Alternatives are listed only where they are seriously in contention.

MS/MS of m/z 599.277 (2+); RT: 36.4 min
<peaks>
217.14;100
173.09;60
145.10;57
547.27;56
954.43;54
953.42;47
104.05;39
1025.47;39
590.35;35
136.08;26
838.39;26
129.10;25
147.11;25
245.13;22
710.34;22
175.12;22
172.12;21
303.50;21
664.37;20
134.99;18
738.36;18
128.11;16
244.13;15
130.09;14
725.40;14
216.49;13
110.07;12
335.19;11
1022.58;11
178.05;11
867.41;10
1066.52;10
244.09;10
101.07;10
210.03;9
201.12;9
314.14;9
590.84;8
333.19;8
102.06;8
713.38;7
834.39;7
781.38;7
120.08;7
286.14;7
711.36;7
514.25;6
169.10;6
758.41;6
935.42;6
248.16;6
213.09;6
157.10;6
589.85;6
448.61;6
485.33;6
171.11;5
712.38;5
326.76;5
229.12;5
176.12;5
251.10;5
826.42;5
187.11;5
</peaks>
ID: MLDGAYPDTSK
Match confidence: near certain
Modified residues: none; Chemical formula: C51H80N12O19S; Calculated mass: 1196.5383 Da; Protein: Beta sliding clamp (dnaN, A0ABT6TRW8); Observed mass: 1196.539 Da; Residues the ladder does not order: P7-D8, T9-S10
Peaks accounted for: 104.05 [imm M], 129.10 [y_1-H2O], 130.09 [y_1-NH3], 136.08 [imm Y], 147.11 [y_1], 217.14 [a_2], 244.09 [int(DGA)], 245.13 [b_2], 286.14 [int(LDG)], 314.14 [int(PDT)], 335.19 [y_3], 547.27 [y_5], 710.34 [y_6], 781.38 [y_7], 838.39 [y_8], 935.42 [y_9-H2O], 953.42 [y_9], 954.43 [y_9 13C], 1066.52 [y_10]

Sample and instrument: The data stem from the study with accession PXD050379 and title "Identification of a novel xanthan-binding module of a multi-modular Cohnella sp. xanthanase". Source organism: Cohnella sp. Sample conditions: strain: 56 VKM B-36720; genome: JAZDQE000000000; material: culture supernatant (secretome); extract: in-gel tryptic digest. Peptides were generated by digestion with trypsin. Mass spectrometer Q Exactive HF, fragmentation HCD.